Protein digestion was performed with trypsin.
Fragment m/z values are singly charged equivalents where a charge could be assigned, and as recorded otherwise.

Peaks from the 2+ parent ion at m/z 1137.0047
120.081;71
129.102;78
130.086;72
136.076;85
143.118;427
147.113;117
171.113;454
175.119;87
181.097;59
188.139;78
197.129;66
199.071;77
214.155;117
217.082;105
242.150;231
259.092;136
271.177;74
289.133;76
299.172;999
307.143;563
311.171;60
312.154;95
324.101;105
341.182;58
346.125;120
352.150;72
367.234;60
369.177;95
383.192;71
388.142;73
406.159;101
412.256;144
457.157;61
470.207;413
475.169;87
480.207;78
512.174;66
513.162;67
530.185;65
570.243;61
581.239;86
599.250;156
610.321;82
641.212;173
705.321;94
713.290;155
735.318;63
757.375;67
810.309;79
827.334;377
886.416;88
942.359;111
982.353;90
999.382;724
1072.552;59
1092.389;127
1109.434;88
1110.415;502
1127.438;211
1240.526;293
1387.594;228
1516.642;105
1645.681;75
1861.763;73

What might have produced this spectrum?
GLQLSEEEFIQGDNNEYC[Carbamidomethyl]K
Estimated confidence: 99%

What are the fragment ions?
imm F	120.081
y1-H2O	129.102
y1-NH3	130.086
imm Y	136.076
a2	143.118
y1	147.113
b2	171.113
int. SE-H2O	199.071
int. LQ-CO	214.155
int. SE	217.082
int. LQ	242.150
int. EE	259.092
a3	271.177
y2-H2O	289.133
b3	299.172
y2	307.143
int. YC[Carbamidomethyl]	324.101
int. SEE	346.125
int. EEF	406.159
b4	412.256
y3	470.207
int. SEEE	475.169
y4-H2O	581.239
y4	599.250
b6-H2O	610.321
y5	713.290
b7	757.375
y6-NH3	810.309
y6	827.334
b8	886.416
y7	942.359
y8-NH3	982.353
y8	999.382
y9-H2O	1109.434
y9-NH3	1110.415
y9	1127.438
y10	1240.526
y11	1387.594
y12	1516.642
y13	1645.681
y15	1861.763

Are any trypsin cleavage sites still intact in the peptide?
No missed cleavages.

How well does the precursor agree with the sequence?
Calculation gives m/z 1137.0050, hence an error of -0.2 ppm.

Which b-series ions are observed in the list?
b2, b3, b4, b7 and b8.

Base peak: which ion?
The identity of the m/z 299.172 peak is b3: the first 3 residues (GLQ), charge 1+.